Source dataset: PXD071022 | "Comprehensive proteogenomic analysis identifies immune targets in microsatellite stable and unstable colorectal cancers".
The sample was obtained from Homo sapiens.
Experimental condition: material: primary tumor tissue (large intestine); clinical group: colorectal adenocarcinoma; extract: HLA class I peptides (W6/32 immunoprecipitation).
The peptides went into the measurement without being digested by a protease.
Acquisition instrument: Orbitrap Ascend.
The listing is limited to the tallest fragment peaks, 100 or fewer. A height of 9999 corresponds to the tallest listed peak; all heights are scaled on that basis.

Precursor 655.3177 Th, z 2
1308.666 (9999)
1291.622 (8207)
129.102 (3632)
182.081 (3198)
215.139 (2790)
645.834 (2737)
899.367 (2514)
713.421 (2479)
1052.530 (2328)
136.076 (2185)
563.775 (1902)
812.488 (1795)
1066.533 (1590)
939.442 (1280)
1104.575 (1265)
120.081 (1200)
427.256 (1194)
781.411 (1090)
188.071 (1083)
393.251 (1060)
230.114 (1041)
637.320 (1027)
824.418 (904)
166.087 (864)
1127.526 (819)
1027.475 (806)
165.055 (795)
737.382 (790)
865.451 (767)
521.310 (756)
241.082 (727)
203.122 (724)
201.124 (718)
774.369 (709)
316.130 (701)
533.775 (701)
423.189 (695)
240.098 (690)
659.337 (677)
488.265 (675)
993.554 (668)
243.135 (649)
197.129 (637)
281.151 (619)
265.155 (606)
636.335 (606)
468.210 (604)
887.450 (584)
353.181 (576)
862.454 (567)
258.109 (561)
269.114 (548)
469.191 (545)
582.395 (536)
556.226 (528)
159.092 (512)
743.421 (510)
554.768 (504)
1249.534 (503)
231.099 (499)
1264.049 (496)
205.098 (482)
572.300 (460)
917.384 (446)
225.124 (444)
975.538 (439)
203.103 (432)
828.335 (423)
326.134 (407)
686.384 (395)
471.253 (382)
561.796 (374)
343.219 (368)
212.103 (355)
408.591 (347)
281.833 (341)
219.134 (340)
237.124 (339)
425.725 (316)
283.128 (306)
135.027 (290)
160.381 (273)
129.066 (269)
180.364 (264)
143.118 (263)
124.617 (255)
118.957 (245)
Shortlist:
1) QELDSTDGAKVF (very high)
Precursor error: +0.8 ppm
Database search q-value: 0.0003
Organism: Homo sapiens
Measured neutral mass: 1308.621 Da
Residues whose order the peaks leave open: Q1-E2, G8-A9
Ion assignments: imm(F) 120.081; y1 166.087; a2 230.114; b2-H2O 240.098; b2-NH3 241.082; b2 258.109; y2 265.155; b3-H2O 353.181; y3 393.251; b4-H2O 468.210; b4-NH3 469.191; y5 521.310; b5-NH3 556.226; b11-H2O²⁺ 563.775; y6 636.335; y7 737.382; y8 824.418; b8-H2O 828.335; b9-H2O 899.367; b9 917.384; y9 939.442; b10-H2O 1027.475; y10 1052.530; b11-NH3 1127.526